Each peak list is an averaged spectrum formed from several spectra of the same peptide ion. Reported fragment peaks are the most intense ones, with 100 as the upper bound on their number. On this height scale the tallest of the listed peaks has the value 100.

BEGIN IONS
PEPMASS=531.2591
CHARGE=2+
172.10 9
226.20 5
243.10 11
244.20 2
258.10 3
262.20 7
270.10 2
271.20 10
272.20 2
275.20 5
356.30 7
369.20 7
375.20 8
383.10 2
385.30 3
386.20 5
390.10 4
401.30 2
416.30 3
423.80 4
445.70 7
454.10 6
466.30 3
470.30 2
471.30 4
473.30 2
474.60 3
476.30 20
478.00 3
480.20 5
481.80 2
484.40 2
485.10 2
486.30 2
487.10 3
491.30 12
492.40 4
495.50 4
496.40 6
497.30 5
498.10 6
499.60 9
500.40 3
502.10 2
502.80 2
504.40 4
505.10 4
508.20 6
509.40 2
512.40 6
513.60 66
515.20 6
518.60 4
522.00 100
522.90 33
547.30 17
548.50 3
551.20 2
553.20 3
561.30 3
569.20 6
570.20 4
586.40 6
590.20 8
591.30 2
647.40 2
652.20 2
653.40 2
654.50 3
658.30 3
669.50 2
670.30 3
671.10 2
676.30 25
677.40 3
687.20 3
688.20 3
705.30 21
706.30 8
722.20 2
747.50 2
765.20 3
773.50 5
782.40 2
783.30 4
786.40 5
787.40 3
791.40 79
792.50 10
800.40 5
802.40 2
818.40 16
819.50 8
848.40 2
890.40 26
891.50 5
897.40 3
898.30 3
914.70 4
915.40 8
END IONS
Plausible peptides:
1) GNVDEATLDK (0.99)
PTMs: none; Cleavages seen: 8 of 9; From protein: Pentatricopeptide repeat-containing protein 8, mitochondrial (ppr8, O94615); Location: 112-121; Stretches of unproven order: G1-N2
Identified fragments: 522.00 = precursor-18^2, 791.40 = y7, 890.40 = y8, 676.30 = y6, 476.30 = y4, 547.30 = y5, 243.10 = a3, 792.50 = y7 isotope, 271.20 = b3, 172.10 = b2, 375.20 = y3, 915.40 = b9, 262.20 = y2, 369.20 = b4-17, 515.20 = b5, 569.20 = b6-17, 386.20 = b4, 800.40 = b8, 891.50 = y8 isotope, 677.40 = y6 isotope, 670.30 = b7-17, 897.40 = b9-18, 658.30 = y6-18, 782.40 = b8-18

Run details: The biological material was derived from Schizosaccharomyces pombe. For these spectra the fragmentation method was CID. Low-resolution MS/MS; allow 0.5 m/z on fragment masses.